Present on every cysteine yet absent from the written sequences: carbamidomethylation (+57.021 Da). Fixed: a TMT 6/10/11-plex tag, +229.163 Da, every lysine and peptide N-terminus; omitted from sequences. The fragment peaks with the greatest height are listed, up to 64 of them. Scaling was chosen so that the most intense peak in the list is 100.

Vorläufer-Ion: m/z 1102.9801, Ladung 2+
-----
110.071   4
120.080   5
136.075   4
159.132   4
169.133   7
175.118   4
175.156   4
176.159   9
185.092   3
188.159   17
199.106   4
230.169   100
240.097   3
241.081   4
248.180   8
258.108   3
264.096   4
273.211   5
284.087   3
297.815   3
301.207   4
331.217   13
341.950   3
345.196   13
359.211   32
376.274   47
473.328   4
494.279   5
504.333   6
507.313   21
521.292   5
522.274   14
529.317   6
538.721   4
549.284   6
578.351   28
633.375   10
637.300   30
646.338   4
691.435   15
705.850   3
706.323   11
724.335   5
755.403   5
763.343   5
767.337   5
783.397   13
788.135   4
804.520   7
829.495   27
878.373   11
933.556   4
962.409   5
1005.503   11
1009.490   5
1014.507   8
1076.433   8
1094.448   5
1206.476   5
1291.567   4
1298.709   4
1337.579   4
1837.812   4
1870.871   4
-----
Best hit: EYDS(+79.97)GDT(+79.97)DEIIAMK - 0.99
Mods: phosphorylation on S4 and phosphorylation on T7 | Precursor error: +2.4 ppm | Matched intensity: 55% | Protein match: Nucleolar protein 8 (NOL8, Q76FK4) | Residues: 375-388 | Protein's organism: Homo sapiens | Precursor neutral mass: 2203.946 Da
Peak labels: {"y1": 376.274, "y2": 507.313, "y3": 578.351, "y4": 691.435, "y5": 804.520, "y6": 933.556, "b1": 359.211, "b2": 522.274, "b3": 637.300, "b4-H3PO4": 706.323, "b5-H3PO4": 763.343, "b6-H3PO4": 878.373, "a1": 331.217, "a2": 494.279, "imm(Y)": 136.075, "cleaved tag": 230.169}

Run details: Sample species: Homo sapiens. Experimental condition: strain: KKU-213; material: biliary tract cancer cells; extract: IMAC phosphopeptide enrichment. Enzymatic digestion was performed using trypsin. Instrument for these spectra: Q Exactive.